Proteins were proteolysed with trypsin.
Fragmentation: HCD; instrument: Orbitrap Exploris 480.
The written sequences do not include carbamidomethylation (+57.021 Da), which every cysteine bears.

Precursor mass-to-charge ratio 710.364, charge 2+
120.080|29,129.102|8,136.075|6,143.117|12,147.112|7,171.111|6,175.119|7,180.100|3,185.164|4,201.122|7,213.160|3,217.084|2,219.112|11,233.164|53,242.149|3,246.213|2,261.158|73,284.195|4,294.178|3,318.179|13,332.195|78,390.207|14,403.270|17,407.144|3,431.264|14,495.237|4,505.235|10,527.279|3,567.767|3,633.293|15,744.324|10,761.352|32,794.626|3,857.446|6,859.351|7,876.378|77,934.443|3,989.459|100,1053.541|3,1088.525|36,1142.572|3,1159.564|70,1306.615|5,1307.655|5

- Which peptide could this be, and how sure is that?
  IFAVLDQQDQSR
Conf.: 99%

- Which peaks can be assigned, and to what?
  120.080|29 imm. F,129.102|8 n/a,136.075|6 n/a,143.117|12 internal AV-28,147.112|7 n/a,171.111|6 internal AV,175.119|7 y1,180.100|3 n/a,185.164|4 internal VL-28,201.122|7 n/a,213.160|3 internal VL,217.084|2 n/a,219.112|11 internal FA,233.164|53 a2,242.149|3 n/a,246.213|2 n/a,261.158|73 b2,284.195|4 internal AVL,294.178|3 n/a,318.179|13 internal FAV,332.195|78 b3,390.207|14 y3,403.270|17 a4,407.144|3 n/a,431.264|14 b4,495.237|4 y8(2+),505.235|10 y4,527.279|3 n/a,567.767|3 n/a,633.293|15 y5,744.324|10 y6-17,761.352|32 y6,794.626|3 n/a,857.446|6 n/a,859.351|7 y7-17,876.378|77 y7,934.443|3 n/a,989.459|100 y8,1053.541|3 n/a,1088.525|36 y9,1142.572|3 n/a,1159.564|70 y10,1306.615|5 n/a,1307.655|5 n/a